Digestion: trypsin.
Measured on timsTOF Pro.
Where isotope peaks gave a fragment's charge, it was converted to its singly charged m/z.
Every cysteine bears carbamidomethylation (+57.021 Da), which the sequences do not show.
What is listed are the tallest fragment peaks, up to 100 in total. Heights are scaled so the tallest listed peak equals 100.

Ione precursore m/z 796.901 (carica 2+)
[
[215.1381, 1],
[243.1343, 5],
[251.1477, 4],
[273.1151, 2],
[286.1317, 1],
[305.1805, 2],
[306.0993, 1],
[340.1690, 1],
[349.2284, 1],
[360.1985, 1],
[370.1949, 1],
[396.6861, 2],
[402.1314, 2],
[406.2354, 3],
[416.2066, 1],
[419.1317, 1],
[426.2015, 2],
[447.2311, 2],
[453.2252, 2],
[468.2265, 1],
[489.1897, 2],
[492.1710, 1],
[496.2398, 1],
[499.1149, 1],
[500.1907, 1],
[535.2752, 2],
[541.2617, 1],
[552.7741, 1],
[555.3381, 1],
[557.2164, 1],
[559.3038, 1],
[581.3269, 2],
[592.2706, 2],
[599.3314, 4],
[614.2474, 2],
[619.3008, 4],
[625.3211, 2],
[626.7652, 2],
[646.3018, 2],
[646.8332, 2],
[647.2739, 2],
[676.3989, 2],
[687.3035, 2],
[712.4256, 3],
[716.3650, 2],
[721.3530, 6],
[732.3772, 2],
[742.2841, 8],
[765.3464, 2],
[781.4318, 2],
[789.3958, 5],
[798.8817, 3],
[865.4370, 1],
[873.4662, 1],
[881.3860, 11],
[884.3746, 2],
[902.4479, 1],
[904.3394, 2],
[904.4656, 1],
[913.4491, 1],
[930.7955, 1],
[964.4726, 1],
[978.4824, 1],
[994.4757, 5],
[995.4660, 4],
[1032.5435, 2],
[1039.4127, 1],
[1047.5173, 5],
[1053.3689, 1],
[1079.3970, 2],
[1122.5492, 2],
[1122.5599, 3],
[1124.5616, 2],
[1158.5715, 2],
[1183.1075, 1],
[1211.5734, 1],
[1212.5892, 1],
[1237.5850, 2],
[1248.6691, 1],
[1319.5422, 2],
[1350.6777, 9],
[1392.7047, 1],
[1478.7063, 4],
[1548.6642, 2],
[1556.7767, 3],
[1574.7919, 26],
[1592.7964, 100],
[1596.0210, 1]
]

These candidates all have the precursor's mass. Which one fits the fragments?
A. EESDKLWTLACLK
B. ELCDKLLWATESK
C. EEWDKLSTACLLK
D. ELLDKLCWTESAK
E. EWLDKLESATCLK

Candidate D: ELLDKLCWTESAK.

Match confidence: near certain
Fragment assignments:
| m/z | ion |
|---|---|
| 215.1381 | a2 |
| 243.1343 | b2 |
| 305.1805 | y3 |
| 416.2066 | y4-H2O |
| 535.2752 | y5 |
| 552.7741 | y9-H2O^2 |
| 581.3269 | b5-H2O |
| 599.3314 | b5 |
| 619.3008 | y10^2 |
| 712.4256 | b6 |
| 721.3530 | y6 |
| 732.3772 | y12^2 |
| 881.3860 | y7 |
| 994.4757 | y8 |
| 1122.5599 | y9 |
| 1237.5850 | y10 |
| 1350.6777 | y11 |
| 1592.7964 | parent |